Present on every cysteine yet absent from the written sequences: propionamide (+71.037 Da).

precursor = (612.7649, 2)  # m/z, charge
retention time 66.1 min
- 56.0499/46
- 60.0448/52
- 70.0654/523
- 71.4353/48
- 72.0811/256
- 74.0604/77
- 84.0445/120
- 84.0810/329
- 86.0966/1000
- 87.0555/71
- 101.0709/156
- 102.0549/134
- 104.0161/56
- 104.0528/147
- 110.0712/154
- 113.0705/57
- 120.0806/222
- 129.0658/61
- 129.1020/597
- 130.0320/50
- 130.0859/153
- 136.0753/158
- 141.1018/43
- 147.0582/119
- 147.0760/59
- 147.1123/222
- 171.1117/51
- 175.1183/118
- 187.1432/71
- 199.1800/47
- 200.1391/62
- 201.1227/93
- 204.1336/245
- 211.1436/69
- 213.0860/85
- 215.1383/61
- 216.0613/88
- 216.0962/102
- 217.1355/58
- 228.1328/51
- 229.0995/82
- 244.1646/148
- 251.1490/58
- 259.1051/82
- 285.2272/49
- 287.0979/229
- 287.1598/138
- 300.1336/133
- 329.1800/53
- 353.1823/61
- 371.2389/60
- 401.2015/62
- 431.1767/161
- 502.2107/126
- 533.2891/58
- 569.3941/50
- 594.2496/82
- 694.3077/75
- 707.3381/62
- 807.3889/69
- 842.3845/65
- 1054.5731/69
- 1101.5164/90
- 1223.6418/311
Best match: (+43.01)-GDAMIMEETGK - fair, 80%
Assignments:
- 56.0499/46 = unknown
- 60.0448/52 = unknown
- 70.0654/523 = unknown
- 71.4353/48 = unknown
- 72.0811/256 = unknown
- 74.0604/77 = imm(T)
- 84.0445/120 = imm(E-H2O)
- 84.0810/329 = imm(K-NH3)
- 86.0966/1000 = imm(L/I)
- 87.0555/71 = unknown
- 101.0709/156 = unknown
- 102.0549/134 = imm(E)
- 104.0161/56 = unknown
- 104.0528/147 = imm(M)
- 110.0712/154 = unknown
- 113.0705/57 = unknown
- 120.0806/222 = unknown
- 129.0658/61 = unknown
- 129.1020/597 = y1-H2O
- 130.0320/50 = unknown
- 130.0859/153 = y1-NH3
- 136.0753/158 = unknown
- 141.1018/43 = unknown
- 147.0582/119 = unknown
- 147.0760/59 = unknown
- 147.1123/222 = y1
- 171.1117/51 = unknown
- 175.1183/118 = unknown
- 187.1432/71 = unknown
- 199.1800/47 = unknown
- 200.1391/62 = unknown
- 201.1227/93 = unknown
- 204.1336/245 = y2
- 211.1436/69 = unknown
- 213.0860/85 = unknown
- 215.1383/61 = unknown
- 216.0613/88 = b2
- 216.0962/102 = unknown
- 217.1355/58 = unknown
- 228.1328/51 = unknown
- 229.0995/82 = unknown
- 244.1646/148 = unknown
- 251.1490/58 = unknown
- 259.1051/82 = a3
- 285.2272/49 = unknown
- 287.0979/229 = b3
- 287.1598/138 = unknown
- 300.1336/133 = unknown
- 329.1800/53 = unknown
- 353.1823/61 = unknown
- 371.2389/60 = unknown
- 401.2015/62 = unknown
- 431.1767/161 = unknown
- 502.2107/126 = unknown
- 533.2891/58 = unknown
- 569.3941/50 = unknown
- 594.2496/82 = unknown
- 694.3077/75 = y6
- 707.3381/62 = unknown
- 807.3889/69 = y7
- 842.3845/65 = unknown
- 1054.5731/69 = unknown
- 1101.5164/90 = unknown
- 1223.6418/311 = unknown

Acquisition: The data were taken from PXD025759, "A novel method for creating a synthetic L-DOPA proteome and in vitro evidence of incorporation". Taxonomy: Homo sapiens. The sample: strain: SH-SY5Y; material: cell lysate tryptic digest (pooled, untreated cells); treatment: none (unconverted control digest); dose: none. The peptides come from proteins digested with trypsin. Note that the instrument was Q Exactive.